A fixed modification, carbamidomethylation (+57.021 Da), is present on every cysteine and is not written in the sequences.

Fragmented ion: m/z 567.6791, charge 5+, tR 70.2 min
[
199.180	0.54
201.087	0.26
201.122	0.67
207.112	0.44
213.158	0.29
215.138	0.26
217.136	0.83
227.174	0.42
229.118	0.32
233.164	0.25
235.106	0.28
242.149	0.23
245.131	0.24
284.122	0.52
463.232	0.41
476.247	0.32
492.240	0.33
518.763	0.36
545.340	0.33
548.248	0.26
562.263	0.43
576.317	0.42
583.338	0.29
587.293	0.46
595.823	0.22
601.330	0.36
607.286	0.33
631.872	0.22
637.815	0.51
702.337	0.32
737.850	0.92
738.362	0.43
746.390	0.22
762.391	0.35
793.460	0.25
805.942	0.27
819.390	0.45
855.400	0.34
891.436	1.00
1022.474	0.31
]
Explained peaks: y9++ 518.763, y10++ +H 587.293, y11++ +T 637.815, y12++ +E 702.337, y13++ +A 737.850, y13+++ 492.240, y14++ +Y 819.390, b5 601.330, int. PAD 284.122
Sequence: MKELVPADLEAYAETHSMSESAIRR
P(correct): 0.90
Alternative assignments: -
Theoretical neutral mass: 2833.3739 Da; Error: -5.2 ppm; Intensity explained: 27%; Cleavages seen: 7 of 24; Source protein: O-methyltransferase MdmC (mdmC, A0A0K2G8R7); Organism: Nitrospira moscoviensis; Order not fixed by the main ion series: M1-V5, P6-A11, S17-R25

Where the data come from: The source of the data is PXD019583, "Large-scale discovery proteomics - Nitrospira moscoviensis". Derived from Nitrospira moscoviensis. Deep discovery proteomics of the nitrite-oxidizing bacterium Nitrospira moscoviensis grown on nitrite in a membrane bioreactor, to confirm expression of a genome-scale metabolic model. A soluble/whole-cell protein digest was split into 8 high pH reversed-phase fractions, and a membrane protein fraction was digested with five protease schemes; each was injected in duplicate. Recorded for this sample: run type: fraction series; strain: M-1; genome: NZ_CP011801.1; material: cells; medium: NOB mineral salts medium with nitrite; setting: membrane bioreactor, steady state; extract: soluble protein fraction, high pH reversed-phase fractionated; fraction: high pH fraction 6. Proteins were proteolysed with trypsin. Spectra from Q Exactive.